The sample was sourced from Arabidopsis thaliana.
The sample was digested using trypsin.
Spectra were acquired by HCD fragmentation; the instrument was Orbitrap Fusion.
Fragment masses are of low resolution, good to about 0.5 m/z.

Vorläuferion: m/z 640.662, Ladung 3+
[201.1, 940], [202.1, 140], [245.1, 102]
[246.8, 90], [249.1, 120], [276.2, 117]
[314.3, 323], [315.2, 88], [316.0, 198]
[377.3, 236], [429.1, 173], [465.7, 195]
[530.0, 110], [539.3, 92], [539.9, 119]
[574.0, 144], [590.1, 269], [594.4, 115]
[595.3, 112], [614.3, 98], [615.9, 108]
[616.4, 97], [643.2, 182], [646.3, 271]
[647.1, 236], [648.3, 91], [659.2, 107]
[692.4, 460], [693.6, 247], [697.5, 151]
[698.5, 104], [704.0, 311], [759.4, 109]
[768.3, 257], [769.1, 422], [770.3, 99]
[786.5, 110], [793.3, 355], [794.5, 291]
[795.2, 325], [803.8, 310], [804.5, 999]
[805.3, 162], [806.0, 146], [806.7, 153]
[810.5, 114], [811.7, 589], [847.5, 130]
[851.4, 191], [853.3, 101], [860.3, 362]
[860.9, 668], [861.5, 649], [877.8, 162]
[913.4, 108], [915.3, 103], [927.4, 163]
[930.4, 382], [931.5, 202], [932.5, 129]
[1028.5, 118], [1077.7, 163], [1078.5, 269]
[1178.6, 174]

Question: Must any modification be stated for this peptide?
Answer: No reportable modification.

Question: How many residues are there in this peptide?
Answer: A total of 17 residues.

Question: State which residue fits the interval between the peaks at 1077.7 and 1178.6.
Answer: Gap 100.9: threonine (T), residue mass 101.0.

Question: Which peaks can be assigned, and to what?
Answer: 201.1 is b2, 860.9 is y15^2, 692.4 is y6, 930.4 is y8, 793.3 is y7, 314.3 is b3, 704.0 is y12^2, 803.8 is y14^2, 646.3 is y11^2, 590.1 is y10^2, 768.3 is y13^2, 693.6 is y6 13C, 377.3 is y3, 931.5 is y8 13C, 465.7 is y8^2, 1178.6 is y10, 1077.7 is y9, 276.2 is y2, 539.3 is y9^2

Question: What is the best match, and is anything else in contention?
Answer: SLLAEDLTFHTPAFTEK
Probability: 0.99
Alternatives: none